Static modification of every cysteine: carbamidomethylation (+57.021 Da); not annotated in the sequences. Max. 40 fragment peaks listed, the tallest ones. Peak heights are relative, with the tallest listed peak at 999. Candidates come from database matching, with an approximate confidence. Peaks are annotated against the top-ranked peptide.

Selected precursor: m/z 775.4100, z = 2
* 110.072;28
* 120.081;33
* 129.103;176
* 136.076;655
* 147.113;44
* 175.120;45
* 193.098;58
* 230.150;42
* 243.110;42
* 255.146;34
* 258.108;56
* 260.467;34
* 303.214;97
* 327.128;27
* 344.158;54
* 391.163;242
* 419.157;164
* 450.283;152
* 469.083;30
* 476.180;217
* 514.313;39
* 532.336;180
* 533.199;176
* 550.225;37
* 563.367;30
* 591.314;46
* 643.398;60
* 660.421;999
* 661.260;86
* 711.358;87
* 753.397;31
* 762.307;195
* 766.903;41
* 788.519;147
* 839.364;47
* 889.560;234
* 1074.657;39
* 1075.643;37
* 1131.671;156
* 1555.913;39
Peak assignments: {"120.081": "imm F", "129.103": "y1-H2O", "136.076": "imm Y", "147.113": "y1", "230.150": "internal TK", "243.110": "internal GGQ", "303.214": "y2", "344.158": "internal GGQT", "391.163": "a4", "419.157": "b4", "450.283": "y3", "476.180": "b5", "514.313": "internal PIFR", "533.199": "b6", "563.367": "y4", "643.398": "y5-NH3", "660.421": "y5", "661.260": "b7", "762.307": "b8", "766.903": "p-NH3 2+", "788.519": "y6", "889.560": "y7", "1131.671": "y10"}
Best match: (-17.03)-QSGYGGQTKPIFRK (0.99)
Formula: C70H108N20O20
Precursor error: +0.4 ppm
Explained intensity: 83%
Bond coverage: 10 of 13
Measured neutral mass: 1548.805 Da
Order taken from the database: Q1-Y4

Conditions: Biological source: Homo sapiens. Conditions of this sample: strain: HEK293T; material: cells; method: Q Exactive, data-dependent MS/MS. The digesting enzyme was trypsin. The method of fragmentation was HCD.